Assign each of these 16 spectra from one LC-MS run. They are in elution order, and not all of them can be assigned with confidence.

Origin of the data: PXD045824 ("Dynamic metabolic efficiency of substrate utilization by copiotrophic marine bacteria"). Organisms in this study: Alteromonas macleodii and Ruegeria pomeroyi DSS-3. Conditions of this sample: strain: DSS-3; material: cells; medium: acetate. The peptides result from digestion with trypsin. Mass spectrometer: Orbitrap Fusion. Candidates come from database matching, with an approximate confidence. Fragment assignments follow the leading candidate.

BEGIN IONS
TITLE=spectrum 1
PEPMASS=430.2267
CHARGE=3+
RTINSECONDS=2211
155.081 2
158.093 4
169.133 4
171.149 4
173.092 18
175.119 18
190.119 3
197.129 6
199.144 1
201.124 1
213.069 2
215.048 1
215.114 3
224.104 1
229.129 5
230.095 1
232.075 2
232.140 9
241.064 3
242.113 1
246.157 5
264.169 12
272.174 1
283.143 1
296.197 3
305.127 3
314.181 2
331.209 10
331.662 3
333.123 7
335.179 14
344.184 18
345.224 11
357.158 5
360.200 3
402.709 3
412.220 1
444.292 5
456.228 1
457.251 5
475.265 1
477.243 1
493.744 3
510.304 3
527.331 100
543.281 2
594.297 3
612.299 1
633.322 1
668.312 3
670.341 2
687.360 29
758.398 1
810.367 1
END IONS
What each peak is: nothing assigned
What it could be: unassigned

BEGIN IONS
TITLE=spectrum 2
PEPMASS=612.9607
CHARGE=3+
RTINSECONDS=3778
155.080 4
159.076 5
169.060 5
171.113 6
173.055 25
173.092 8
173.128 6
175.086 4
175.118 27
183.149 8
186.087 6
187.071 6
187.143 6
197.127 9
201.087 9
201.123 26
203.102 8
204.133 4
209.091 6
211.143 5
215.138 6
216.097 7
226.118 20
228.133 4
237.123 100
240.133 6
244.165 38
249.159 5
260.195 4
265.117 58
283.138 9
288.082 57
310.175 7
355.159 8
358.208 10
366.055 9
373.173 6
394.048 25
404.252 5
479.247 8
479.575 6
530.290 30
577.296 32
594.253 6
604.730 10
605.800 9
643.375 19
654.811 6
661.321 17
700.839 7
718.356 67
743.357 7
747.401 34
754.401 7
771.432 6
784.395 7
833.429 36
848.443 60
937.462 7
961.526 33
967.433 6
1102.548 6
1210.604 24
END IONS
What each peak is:
y2 +GK	204.133
y4 +PG	358.208
y10++	577.296
y11 +G	1210.604
y11++	605.800
y13++ +PQ	718.356
b2 +GD	173.055
b3 +D	288.082
y12-NH3++	661.321
int(PQG)	283.138
What it could be:
1. GDDIPQGMEEHRLPGGK at M+1 (85%)
Protein: Transcriptional regulator, AraC family (SPO3615, Q5LME8)
Location: 198-214

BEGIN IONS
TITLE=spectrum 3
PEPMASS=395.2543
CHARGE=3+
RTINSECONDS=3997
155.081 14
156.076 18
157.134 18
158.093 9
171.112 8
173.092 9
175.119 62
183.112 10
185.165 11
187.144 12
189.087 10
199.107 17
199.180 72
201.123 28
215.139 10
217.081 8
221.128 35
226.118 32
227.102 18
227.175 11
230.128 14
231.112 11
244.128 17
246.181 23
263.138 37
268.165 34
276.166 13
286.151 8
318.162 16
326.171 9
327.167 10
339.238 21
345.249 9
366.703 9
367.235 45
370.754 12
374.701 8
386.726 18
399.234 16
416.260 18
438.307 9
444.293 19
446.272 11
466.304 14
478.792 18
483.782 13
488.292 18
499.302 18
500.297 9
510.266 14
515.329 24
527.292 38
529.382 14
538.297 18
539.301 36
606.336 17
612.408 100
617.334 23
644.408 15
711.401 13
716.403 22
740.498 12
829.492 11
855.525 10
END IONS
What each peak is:
y2 +VK	246.181
y3 +V	345.249
y6 +PGL	612.408
y7 +K	740.498
y7++	370.754
y8 +D	855.525
y9++ +T	478.792
b2 +LL	227.175
a2	199.180
int(PGL)	268.165
int(PGLV)	367.235
int(PGLVV)	466.304
What it could be:
1. LLTDKPGLVVK at M+1 (99%)
Protein: Transcriptional regulator, LysR family (SPO2879, Q5LPG9)
Location: 117-127

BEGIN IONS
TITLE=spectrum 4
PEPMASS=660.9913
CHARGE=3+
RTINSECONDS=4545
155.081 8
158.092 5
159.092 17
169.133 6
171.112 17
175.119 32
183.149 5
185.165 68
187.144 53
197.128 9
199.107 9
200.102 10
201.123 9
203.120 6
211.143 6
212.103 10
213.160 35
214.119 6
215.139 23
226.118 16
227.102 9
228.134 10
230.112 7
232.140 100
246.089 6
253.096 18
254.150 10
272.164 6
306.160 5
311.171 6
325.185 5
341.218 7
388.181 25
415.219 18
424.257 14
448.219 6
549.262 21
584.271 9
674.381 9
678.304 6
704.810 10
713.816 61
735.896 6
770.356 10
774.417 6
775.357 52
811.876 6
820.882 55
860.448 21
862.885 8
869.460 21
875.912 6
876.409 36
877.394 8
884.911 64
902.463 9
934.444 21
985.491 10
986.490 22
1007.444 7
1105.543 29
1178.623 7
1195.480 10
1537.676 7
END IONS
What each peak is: nothing assigned
What it could be: no confident match

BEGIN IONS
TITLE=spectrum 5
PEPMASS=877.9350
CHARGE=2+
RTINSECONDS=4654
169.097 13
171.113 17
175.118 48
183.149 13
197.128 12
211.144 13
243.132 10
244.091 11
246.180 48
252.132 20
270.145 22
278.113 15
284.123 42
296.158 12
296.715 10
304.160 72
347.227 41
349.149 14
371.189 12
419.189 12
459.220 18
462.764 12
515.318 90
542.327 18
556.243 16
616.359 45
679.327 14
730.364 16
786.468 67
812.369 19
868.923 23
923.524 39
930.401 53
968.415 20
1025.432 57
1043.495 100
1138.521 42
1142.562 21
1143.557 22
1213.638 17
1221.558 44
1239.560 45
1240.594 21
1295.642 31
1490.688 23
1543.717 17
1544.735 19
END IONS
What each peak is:
y1 +R	175.118
y2 +E	304.160
y3 +D	419.189
y4 +H	556.243
y7 +C(+57.02)TL	930.401
y8 +I	1043.495
y9 +V	1142.562
y11++ +NT	679.327
y13 +AD	1543.717
b2 +LP	211.144
y14-NH3++	812.369
a2	183.149
p-NH3++	868.923
int(PAD)	284.123
y9 iso1	1143.557
What it could be:
1. LPADNTVIC(+57.02)TLHDER at M+1 (99%)
Protein: Precorrin-8X methylmutase (cobH, Q5LPI3)
Location: 89-103

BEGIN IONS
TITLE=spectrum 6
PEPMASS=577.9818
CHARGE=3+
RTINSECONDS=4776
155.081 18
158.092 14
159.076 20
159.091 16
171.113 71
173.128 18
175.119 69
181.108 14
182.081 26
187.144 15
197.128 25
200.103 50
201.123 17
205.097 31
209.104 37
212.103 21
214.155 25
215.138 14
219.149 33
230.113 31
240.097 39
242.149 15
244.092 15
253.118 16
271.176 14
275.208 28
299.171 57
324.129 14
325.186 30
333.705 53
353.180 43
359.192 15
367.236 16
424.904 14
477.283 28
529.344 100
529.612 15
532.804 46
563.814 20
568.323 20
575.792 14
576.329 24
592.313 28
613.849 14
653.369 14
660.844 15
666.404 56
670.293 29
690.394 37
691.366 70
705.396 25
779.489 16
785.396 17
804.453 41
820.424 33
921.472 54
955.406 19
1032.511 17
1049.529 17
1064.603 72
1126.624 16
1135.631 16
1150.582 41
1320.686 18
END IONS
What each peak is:
y2 +KK	275.208
y4 +AM	477.283
y5 +D	592.313
y6 +I	705.396
y7 +D	820.424
y8 +T	921.472
y9 +Q	1049.529
y10 +T	1150.582
y10++	575.792
y12 +GL	1320.686
y12++	660.844
b2 +VA	171.113
b3 +Q	299.171
y9-NH3	1032.511
a3	271.176
What it could be:
1. VAQIGLTQTDIDAMKK (99%)
Protein: Invasion associated family protein (SPO1933, Q5LS37)
Location: 169-184

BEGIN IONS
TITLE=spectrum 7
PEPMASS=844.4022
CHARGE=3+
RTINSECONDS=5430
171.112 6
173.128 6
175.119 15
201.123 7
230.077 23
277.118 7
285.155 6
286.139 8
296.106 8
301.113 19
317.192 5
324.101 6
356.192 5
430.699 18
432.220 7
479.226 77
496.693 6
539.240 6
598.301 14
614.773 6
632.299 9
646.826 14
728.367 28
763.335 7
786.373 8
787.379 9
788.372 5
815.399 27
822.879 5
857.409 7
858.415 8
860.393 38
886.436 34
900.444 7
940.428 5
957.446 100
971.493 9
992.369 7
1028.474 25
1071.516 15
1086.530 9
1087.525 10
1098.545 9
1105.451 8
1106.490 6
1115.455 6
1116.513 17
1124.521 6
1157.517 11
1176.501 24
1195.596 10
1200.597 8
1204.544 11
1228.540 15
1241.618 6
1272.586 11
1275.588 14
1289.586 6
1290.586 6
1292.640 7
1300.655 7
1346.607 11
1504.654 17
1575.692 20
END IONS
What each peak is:
y1 +R	175.119
y3 +AA	317.192
y7	728.367
y8 +S	815.399
y9 +A	886.436
y11 +NA	1071.516
y13 +GL	1241.618
b2 +C(+57.02)Y	324.101
b8	992.369
b8++	496.693
b9 +I	1105.451
b10 +A	1176.501
b11 +I	1289.586
b12 +G	1346.607
b14++ +LN	787.379
b15++ +A	822.879
b16++ +A	858.415
a2	296.106
int(GLN)	285.155
int(GLNA)	356.192
b11 iso1	1290.586
What it could be:
1. C(+57.02)YISDHTDIAIGLNAASPNAEAAR at M+1 (99%)
Protein: Probable sugar-binding periplasmic protein (SPO1839, Q5LSC9)
Location: 291-314

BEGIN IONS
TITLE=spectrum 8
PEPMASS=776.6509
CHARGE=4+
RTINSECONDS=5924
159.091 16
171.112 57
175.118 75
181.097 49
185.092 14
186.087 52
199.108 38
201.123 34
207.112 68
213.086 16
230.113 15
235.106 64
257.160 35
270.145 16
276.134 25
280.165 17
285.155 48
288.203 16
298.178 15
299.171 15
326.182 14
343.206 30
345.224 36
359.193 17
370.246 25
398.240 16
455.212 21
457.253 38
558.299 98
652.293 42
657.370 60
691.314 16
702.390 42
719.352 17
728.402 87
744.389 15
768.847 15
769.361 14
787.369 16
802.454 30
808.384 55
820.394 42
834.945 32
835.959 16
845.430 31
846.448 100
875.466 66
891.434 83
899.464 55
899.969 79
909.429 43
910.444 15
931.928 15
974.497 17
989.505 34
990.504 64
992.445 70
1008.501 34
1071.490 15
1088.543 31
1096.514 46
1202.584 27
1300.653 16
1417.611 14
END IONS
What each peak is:
y5	652.293
y7 +GV	808.384
y8 +T	909.429
y9 +V	1008.501
b3 +GGA	186.087
b4 +V	285.155
b5 +L	398.240
b18++	834.945
b19++ +E	899.464
y3-CH4SO	359.193
y7-CH4SO	744.389
y8-CH4SO	845.430
b21-H2O++	989.505
a4	257.160
a5	370.246
int(PTV-H2O)	280.165
int(PTV)	298.178
int(ALGG)	299.171
b19++ iso1	899.969
What it could be:
1. GGAVLTGGKPHALGGTFFEPTVVTGVTQEM(+15.99)K at M+1 (90%)
Protein: Succinate-semialdehyde dehydrogenase (gabD-2, Q5LN84)
Location: 372-402

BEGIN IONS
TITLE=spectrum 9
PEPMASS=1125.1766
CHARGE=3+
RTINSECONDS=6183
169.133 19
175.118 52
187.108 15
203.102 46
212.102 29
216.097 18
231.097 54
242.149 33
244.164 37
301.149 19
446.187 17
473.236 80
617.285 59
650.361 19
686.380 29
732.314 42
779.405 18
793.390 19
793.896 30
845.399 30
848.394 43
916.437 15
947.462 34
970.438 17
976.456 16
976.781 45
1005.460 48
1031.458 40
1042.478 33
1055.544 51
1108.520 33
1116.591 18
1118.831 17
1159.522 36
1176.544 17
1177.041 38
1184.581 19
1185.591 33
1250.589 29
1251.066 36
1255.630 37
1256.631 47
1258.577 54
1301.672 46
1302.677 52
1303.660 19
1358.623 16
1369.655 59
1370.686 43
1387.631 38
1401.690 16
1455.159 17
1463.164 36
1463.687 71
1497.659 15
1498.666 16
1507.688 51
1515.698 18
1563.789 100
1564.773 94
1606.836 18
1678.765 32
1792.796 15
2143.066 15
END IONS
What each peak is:
y1 +R	175.118
y5	650.361
y6 +E	779.405
y8 +YL	1055.544
y9 +E	1184.581
y10 +A	1255.630
y20++	1176.544
y25++	1463.164
b2 +TE	231.097
b4 +QS	446.187
y16-H2O++	976.456
a2	203.102
y20++ iso1	1177.041
y9 iso1	1185.591
y10 iso1	1256.631
What it could be:
1. TEQSPNSQFHASSFMQGHNAEYLEQLYAR at M+3 (75%)
2. TEQSPNSQFHASSFMQ(+0.98)GHNAEYLEQLYAR at M+2 (5%)
Either deamidation, or the instrument picked a heavier isotope.
Protein: 2-oxoglutarate dehydrogenase E1 component (sucA, Q5LXC7)
Location: 2-30

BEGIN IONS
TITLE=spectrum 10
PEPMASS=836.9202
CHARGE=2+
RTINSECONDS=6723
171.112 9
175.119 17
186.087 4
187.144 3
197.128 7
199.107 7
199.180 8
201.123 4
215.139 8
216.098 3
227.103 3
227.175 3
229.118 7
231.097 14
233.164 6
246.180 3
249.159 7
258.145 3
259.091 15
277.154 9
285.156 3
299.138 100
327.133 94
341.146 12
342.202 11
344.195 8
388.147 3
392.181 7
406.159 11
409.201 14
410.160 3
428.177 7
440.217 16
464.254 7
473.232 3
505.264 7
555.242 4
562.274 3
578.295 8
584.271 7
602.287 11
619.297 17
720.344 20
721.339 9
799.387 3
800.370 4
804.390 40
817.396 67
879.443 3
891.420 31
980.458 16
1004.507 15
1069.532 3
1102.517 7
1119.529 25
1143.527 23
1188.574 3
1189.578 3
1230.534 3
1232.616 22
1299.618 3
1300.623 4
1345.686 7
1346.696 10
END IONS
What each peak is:
y2 +VK	246.180
y4 +SM	464.254
y5 +N	578.295
y7 +PE	804.390
y8 +S	891.420
y9 +L	1004.507
y10 +D	1119.529
y11 +L	1232.616
y12 +I	1345.686
b2 +YY	327.133
b3 +I	440.217
a2	299.138
int(PE-CO)	199.107
int(IL-CO)	199.180
int(LS)	201.123
int(PE)	227.103
int(IL)	227.175
int(LD)	229.118
int(YI-CO)	249.159
int(YI)	277.154
int(PEN)	341.146
int(ILD)	342.202
int(SPEN)	428.177
int(YILD)	505.264
y12 iso1	1346.696
What it could be:
1. YYILDLSPENSMVK at M+1 (99%)
Protein: Poly(3-hydroxyalkanoate) polymerase family protein (SPO0112, Q5LWS0)
Location: 282-295

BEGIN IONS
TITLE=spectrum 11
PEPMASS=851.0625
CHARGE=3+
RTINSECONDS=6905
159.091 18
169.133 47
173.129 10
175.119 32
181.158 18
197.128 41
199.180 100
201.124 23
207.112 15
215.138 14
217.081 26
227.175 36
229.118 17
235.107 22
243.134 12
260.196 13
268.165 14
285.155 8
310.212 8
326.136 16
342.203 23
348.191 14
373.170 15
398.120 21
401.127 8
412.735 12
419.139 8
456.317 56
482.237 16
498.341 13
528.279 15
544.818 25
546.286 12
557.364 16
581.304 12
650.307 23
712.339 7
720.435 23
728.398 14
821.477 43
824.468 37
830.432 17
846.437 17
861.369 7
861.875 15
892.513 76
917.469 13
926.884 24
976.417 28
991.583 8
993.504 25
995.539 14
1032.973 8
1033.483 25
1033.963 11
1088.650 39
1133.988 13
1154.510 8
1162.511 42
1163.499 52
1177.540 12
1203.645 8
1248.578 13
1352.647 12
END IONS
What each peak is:
y1 +R	175.119
y11++	650.307
y14++ +C(+57.02)FD	861.369
y15++ +M	926.884
y16++ +V	976.417
y17++ +I	1032.973
y19++ +SD	1133.988
y20++ +G	1162.511
b2 +LL	227.175
y6-NH3	712.339
y9-NH3	993.504
a2	199.180
int(LGSD)	373.170
y14++ iso1	861.875
y17++ iso1	1033.483
What it could be:
1. LLGSDIVMC(+57.02)FDEC(+57.02)PALPADRDR at M+1 (90%)
Protein: Queuine tRNA-ribosyltransferase (tgt, Q5LQ80)
Location: 137-158

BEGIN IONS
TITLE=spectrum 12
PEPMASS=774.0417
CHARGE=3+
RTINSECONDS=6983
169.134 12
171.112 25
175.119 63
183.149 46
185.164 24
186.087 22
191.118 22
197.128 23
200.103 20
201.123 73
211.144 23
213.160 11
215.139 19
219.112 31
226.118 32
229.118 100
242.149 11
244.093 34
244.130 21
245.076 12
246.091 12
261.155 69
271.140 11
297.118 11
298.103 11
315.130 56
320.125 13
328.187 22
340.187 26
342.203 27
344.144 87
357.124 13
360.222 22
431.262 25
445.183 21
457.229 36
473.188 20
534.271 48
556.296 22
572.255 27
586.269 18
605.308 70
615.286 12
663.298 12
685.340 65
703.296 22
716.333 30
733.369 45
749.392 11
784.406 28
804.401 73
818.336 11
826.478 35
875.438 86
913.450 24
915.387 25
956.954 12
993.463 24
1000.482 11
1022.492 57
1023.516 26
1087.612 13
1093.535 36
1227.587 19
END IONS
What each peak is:
y2 +NK	261.155
y3 +V	360.222
y4 +A	431.262
y5 +C	534.271
y6 +A	605.308
y7 +Q	733.369
y8 +A	804.401
y9 +A	875.438
y11 +AF	1093.535
b2 +VE	229.118
b3 +D	344.144
b4 +L	457.229
b5 +D	572.255
b6 +L	685.340
b7 +V	784.406
b8 +E	913.450
y2-NH3	244.130
y7-NH3	716.333
a2	201.123
int(AV)	171.112
int(LV-CO)	185.164
int(AN)	186.087
int(AF-CO)	191.118
int(AQ)	200.103
int(LV)	213.160
int(AF)	219.112
int(NE)	244.093
int(ED)	245.076
int(ACA)	246.091
int(AAQ)	271.140
int(EAN-H2O)	297.118
int(EAN)	315.130
int(DLV)	328.187
int(LDL)	342.203
int(EDLD)	473.188
What it could be:
1. VEDLDLVEANEAFAAQACAVNK (99%)
Protein: Acetyl-CoA acetyltransferase (phbA, Q5LXA8)
Location: 306-327

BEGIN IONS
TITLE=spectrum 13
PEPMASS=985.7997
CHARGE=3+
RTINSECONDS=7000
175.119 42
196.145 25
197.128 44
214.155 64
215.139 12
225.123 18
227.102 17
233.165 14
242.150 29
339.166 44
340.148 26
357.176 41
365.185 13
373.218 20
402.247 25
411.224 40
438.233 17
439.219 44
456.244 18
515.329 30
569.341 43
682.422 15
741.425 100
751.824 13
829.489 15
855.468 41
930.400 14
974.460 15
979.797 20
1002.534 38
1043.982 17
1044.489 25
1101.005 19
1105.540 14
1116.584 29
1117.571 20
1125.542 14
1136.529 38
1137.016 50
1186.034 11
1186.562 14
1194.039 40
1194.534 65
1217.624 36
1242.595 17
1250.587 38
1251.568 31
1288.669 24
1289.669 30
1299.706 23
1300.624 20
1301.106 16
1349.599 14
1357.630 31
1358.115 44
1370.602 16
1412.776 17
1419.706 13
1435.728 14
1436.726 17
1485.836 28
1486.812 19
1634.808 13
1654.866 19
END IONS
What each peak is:
y1 +R	175.119
y3 +NL	402.247
y4 +I	515.329
y6 +PE	741.425
y7 +N	855.468
y8 +F	1002.534
y9 +N	1116.584
y10 +T	1217.624
y11 +A	1288.669
y12 +F	1435.728
y14 +QA	1634.808
y19++	1043.982
y20++ +N	1101.005
y21++ +A	1136.529
y22++ +D	1194.039
y23++ +L	1250.587
y25++ +DV	1357.630
b2 +QI	242.150
b3 +D	357.176
b4 +V	456.244
b2-NH3	225.123
b3-H2O	339.166
b3-NH3	340.148
b4-H2O	438.233
b4-NH3	439.219
a2	214.155
p-H2O+++	979.797
int(PE)	227.102
y19++ iso1	1044.489
y22++ iso1	1194.534
y11 iso1	1289.669
y12 iso1	1436.726
What it could be:
1. QIDVLDANGGSNDQAFATNFNPEINLR and a sodium ion in place of a proton (+21.982 Da), position not fixed by the fragments (90%)
Protein: Saccharopine dehydrogenase (SPO0601, Q5LVU4)
Location: 164-190

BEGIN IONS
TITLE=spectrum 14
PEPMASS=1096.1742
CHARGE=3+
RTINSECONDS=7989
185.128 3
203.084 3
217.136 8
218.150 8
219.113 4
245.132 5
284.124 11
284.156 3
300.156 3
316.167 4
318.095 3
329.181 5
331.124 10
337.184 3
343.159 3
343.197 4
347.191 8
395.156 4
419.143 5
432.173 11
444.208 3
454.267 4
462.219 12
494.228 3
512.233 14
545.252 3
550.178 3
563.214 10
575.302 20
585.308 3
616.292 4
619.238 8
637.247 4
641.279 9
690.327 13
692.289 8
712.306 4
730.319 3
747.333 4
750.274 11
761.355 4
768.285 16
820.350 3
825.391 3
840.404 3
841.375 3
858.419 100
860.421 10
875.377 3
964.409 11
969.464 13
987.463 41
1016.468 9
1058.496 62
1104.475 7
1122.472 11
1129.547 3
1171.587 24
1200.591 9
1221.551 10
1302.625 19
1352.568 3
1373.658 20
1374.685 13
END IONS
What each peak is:
y2 +AK	218.150
y3 +E	347.191
y4 +D	462.219
y5 +L	575.302
y6 +D	690.327
y8 +PA	858.419
y9 +E	987.463
y9++	494.228
y10 +A	1058.496
y11 +L	1171.587
y12 +M	1302.625
y13 +A	1373.658
b2 +FA	219.113
b6	637.247
b7 +M	768.285
b9 +PV	964.409
b11 +SA	1122.472
b12 +V	1221.551
y3-H2O	329.181
y4-H2O	444.208
y8-H2O	840.404
y9-H2O	969.464
b6-H2O	619.238
b7-H2O	750.274
b11-H2O	1104.475
int(LA)	185.128
int(AM)	203.084
int(ML-CO)	217.136
int(ML)	245.132
int(PAD)	284.124
int(DLA)	300.156
int(LAM)	316.167
int(SDD)	318.095
int(TND)	331.124
int(NDL)	343.159
int(TSDD)	419.143
int(TTND)	432.173
int(PVSAV)	454.267
int(PADLD)	512.233
int(PADLDE)	641.279
What it could be:
1. FATSDDMPVSAVM(+15.99)TTNDLAMLAEPADLDEAK at M+1 (85%)
Protein: Inosine-5'-monophosphate dehydrogenase (guaB, Q5LRT5)
Location: 139-169

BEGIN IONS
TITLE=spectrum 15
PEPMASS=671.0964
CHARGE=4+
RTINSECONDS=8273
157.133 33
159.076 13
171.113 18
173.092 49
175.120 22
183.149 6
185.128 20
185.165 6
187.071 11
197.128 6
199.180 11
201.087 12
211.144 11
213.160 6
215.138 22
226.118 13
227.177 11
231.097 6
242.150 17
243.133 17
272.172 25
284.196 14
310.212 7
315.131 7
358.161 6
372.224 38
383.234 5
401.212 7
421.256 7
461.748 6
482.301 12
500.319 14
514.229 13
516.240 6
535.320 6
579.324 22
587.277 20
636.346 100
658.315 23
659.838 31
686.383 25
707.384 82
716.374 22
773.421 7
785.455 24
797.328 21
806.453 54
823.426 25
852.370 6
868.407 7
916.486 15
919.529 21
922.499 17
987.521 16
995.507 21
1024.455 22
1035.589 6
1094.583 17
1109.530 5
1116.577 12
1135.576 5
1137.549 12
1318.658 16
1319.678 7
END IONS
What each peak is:
y3 +PQK	372.224
y4 +K	500.319
y6 +AD	686.383
y7 +V	785.455
y8 +M	916.486
y9 +A	987.521
y10 +E	1116.577
y12 +TT	1318.658
y12++	659.838
y13++ +I	716.374
b2 +TA	173.092
b8	797.328
b11 +VAG	1024.455
b12 +L	1137.549
y4-NH3++	242.150
y13-H2O++	707.384
int(GLL)	284.196
What it could be:
1. TALEDASSVAGLLITTEAMVADKPQK with a sodium ion in place of a proton (+21.982 Da) (unlocalised) (90%)
Protein: Chaperonin GroEL (groEL, Q5LV15)
Location: 503-528

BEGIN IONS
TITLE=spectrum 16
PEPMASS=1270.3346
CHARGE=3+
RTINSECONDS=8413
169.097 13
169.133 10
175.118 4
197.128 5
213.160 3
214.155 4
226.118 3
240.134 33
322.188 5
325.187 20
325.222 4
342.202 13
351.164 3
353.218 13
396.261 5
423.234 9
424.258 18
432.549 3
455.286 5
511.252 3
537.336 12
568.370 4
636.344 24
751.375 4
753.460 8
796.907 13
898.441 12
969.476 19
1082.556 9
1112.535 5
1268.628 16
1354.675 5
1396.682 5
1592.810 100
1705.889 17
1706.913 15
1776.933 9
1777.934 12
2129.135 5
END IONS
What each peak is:
y1 +R	175.118
y2 +F	322.188
y3 +T	423.234
y5 +NV	636.344
y6 +D	751.375
y7 +F	898.441
y8 +A	969.476
y9 +I	1082.556
y11 +GE	1268.628
y12 +Q	1396.682
y14 +PV	1592.810
y14++	796.907
y15 +L	1705.889
y16 +A	1776.933
y20	2129.135
b2 +LV	213.160
b3 +E	342.202
b4 +L	455.286
b5 +L	568.370
b13	1354.675
int(PA)	169.097
int(PV-CO)	169.133
int(PV)	197.128
int(QP)	226.118
int(PAA)	240.134
int(PVQ)	325.187
int(PAAL)	353.218
int(PAALA)	424.258
int(PVQGE)	511.252
int(PAALAL)	537.336
y16 iso1	1777.934
What it could be:
1. LVELLNAADSVNDPVQPAALALPVQGEIAFDNVTFR at M+2 (85%)
2. LVELLNAADSVNDPVQ(+0.98)PAALALPVQGEIAFDNVTFR at M+1 (5%)
Either deamidation, or the instrument picked a heavier isotope.
Protein: ABC transporter, ATP binding/permease protein (SPO3005, Q5LP45)
Location: 371-406